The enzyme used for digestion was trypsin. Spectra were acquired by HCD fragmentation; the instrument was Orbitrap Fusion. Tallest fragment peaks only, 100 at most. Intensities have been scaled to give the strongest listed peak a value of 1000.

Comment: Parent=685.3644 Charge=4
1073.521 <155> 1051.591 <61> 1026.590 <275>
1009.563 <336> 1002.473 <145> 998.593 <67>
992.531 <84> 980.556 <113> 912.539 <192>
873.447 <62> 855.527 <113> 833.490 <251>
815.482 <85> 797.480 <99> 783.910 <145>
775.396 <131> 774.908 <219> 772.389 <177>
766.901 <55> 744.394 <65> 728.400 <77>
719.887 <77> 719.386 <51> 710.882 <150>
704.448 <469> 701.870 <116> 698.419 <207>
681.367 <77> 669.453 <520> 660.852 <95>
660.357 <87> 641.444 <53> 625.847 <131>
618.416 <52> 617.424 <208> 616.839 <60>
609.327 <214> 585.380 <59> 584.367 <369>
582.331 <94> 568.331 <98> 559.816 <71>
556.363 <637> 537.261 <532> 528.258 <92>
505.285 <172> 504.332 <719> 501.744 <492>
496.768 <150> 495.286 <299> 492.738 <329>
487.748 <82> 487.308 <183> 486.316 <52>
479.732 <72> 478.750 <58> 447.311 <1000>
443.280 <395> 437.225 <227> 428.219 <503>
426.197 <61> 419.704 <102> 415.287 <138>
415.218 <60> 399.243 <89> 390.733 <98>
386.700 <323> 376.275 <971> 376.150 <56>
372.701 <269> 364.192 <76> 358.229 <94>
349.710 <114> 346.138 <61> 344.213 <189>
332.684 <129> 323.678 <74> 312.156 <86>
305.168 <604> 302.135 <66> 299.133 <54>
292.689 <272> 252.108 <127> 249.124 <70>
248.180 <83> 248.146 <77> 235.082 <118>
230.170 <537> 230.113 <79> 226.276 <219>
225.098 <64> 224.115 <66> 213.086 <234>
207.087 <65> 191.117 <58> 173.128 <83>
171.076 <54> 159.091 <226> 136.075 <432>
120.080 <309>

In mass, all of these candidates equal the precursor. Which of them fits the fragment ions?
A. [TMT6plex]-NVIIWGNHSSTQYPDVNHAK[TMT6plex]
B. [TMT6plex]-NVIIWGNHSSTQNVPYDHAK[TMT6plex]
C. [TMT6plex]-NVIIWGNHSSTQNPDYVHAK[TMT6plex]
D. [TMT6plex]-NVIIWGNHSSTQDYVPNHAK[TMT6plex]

Final answer: A, [TMT6plex]-NVIIWGNHSSTQYPDVNHAK[TMT6plex].

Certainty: secure, 99%
Marked peaks: 136.075 = imm Y | 159.091 = imm W | 207.087 = internal HS-H2O | 213.086 = internal PD | 224.115 = internal NH-CO | 225.098 = internal HS | 230.113 = internal TQ | 230.170 = tag ion | 252.108 = internal NH | 292.689 = y3++ | 312.156 = internal PDV | 344.213 = b1+ | 349.710 = y4++ | 376.150 = internal YPD | 376.275 = y1+ | 390.733 = y5-NH3++ | 399.243 = y5++ | 415.287 = a2+ | 426.197 = internal PDVN | 443.280 = b2+ | 447.311 = y2+ | 496.768 = y7-NH3++ | 505.285 = y7++ | 556.363 = b3+ | 582.331 = b8++ | 584.367 = y3+ | 616.839 = b9-H2O++ | 625.847 = b9++ | 660.357 = b10-H2O++ | 660.852 = b10-NH3++ | 669.453 = b4+ | 698.419 = y4+ | 710.882 = b11-H2O++ | 719.887 = b11++ | 774.908 = b12-H2O++ | 775.396 = b12-NH3++ | 783.910 = b12++ | 797.480 = y5+ | 855.527 = b5+ | 912.539 = b6+ | 992.531 = y7-NH3+ | 998.593 = a7+ | 1009.563 = y7+ | 1026.590 = b7+